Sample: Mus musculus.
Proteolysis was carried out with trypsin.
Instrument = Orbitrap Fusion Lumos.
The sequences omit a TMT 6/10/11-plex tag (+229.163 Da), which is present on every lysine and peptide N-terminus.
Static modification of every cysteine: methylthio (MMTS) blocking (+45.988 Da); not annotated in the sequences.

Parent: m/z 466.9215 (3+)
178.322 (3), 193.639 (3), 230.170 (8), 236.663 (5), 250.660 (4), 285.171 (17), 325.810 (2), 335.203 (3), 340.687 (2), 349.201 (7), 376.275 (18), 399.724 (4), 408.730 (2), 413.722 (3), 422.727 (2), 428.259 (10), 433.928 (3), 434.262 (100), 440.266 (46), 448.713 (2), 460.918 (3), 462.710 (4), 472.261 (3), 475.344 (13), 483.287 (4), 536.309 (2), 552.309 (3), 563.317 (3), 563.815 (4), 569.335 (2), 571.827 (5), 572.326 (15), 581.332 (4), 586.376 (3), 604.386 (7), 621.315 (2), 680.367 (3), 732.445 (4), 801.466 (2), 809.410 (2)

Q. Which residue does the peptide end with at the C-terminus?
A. The residue is lysine (K).

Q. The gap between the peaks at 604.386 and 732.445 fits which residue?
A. The interval measures 128.059 and matches glutamine (Q), residue mass 128.059.

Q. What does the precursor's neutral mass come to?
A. 1397.743 Da, where the mass equals 3 times (m/z − 1.00728).

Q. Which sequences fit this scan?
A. RNS[Phospho]QEVK (0.99)

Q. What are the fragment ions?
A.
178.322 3 ?
193.639 3 b1(2+)
230.170 8 tag ion
236.663 5 ?
250.660 4 b2(2+)
285.171 17 b3-H3PO4(2+)
325.810 2 ?
335.203 3 ?
340.687 2 ?
349.201 7 b4-H3PO4(2+)
376.275 18 y1
399.724 4 ?
408.730 2 ?
413.722 3 b5-H3PO4(2+)
422.727 2 ?
428.259 10 ?
433.928 3 ?
434.262 100 precursor-H3PO4(3+)
440.266 46 ?
448.713 2 ?
460.918 3 precursor-H2O(3+)
462.710 4 b5(2+)
472.261 3 ?
475.344 13 y2
483.287 4 b2-NH3
536.309 2 ?
552.309 3 ?
563.317 3 ?
563.815 4 ?
569.335 2 b3-H3PO4
571.827 5 ?
572.326 15 ?
581.332 4 ?
586.376 3 y3-H2O
604.386 7 y3
621.315 2 ?
680.367 3 ?
732.445 4 y4
801.466 2 y5-H3PO4
809.410 2 ?

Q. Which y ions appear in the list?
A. y1, y2, y3 and y4.

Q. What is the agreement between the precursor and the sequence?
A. Calculation gives m/z 466.9217, hence an error of -0.5 ppm.

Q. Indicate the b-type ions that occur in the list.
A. b1, b2 and b5.